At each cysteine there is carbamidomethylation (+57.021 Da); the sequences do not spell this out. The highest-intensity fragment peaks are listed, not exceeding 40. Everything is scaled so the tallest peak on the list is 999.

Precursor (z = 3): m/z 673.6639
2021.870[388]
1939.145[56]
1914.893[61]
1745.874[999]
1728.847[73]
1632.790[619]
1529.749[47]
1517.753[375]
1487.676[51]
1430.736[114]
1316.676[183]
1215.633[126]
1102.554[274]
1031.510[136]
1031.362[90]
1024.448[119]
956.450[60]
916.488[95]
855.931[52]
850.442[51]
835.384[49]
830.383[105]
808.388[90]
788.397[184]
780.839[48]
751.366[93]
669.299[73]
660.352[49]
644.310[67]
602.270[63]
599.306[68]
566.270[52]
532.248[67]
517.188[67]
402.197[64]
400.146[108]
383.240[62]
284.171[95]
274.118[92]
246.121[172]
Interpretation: SWLDSNTLADKEEFVHK
Confidence: confident, 99%
Other candidates: none close
Mods: none | Elemental formula: C90H135N23O30 | Monoisotopic mass: 2017.9745 Da | Explained intensity: 68% | Bond coverage: 12 of 16 | Measured neutral mass: 2017.970 Da | Order not shown by the fragments: S1-W2, E12-F14, H16-K17
Interpreted peaks: y(2) = 284.171, y(3) = 383.240, y(6) = 788.397, y(7) = 916.488, y(8) = 1031.510, y(9) = 1102.554, y(10) = 1215.633, y(11) = 1316.676, y(12) = 1430.736, y(13) = 1517.753, y(14) = 1632.790, y(15) = 1745.874, b(2) = 274.118, y(10)-H2O++ = 599.306, y(14)-NH3++ = 808.388, y(15)-NH3 = 1728.847, y(16)-NH3 = 1914.893, a(2) = 246.121

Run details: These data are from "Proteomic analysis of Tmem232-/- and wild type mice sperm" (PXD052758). The origin of the sample is Mus musculus. Recorded for this sample: material: sperm from caudal epididymis; time: 8 weeks old; multiplexed genotypes: Tmem232 knockout and wild type. The sample was digested using trypsin. Recorded on timsTOF Pro. Fragments with a clear isotope pattern were recalculated as singly charged ions.